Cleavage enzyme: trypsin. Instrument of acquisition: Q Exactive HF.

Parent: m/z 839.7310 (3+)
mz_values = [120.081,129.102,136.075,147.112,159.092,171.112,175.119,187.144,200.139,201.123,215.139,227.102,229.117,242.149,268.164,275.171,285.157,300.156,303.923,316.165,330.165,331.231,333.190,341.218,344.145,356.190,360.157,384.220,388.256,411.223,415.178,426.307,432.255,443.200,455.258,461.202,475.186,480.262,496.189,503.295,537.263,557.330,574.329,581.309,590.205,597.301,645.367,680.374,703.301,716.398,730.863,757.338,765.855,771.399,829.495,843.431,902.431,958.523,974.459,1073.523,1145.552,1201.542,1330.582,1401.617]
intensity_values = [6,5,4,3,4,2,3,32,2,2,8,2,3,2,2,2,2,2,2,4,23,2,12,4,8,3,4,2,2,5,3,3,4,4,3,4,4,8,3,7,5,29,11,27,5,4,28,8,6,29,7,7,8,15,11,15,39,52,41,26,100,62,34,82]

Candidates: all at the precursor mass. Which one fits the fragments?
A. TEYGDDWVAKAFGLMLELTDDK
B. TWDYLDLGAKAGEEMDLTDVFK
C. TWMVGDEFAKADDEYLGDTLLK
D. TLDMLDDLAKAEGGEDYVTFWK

Answer D: TLDMLDDLAKAEGGEDYVTFWK.

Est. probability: 0.99
Labelled peaks: 147.112 (y1) | 333.190 (y2) | 480.262 (y3) | 581.309 (y4) | 680.374 (y5) | 843.431 (y6) | 1201.542 (y10) | 1330.582 (y11) | 1401.617 (y12) | 215.139 (b2) | 330.165 (b3) | 461.202 (b4) | 129.102 (y1-H2O) | 316.165 (y2-NH3) | 443.200 (b4-H2O) | 187.144 (a2) | 300.156 (DLA internal) | 344.145 (LDD internal) | 360.157 (LDM internal) | 415.178 (DDLA internal) | 475.186 (DMLD internal) | 120.081 (immonium F) | 136.075 (immonium Y) | 159.092 (immonium W)
Likely interfering peptide: VAAAAAGEGEKEDFLVELAAAAASVR (3+, m/z 839.44): 171.112 (b2) | 175.119 (y1) | 242.149 (b3) | 384.220 (b5) | 432.255 (y4) | 455.258 (b6) | 503.295 (y5) | 574.329 (y6) | 645.367 (y7) | 716.398 (y8) | 958.523 (y10)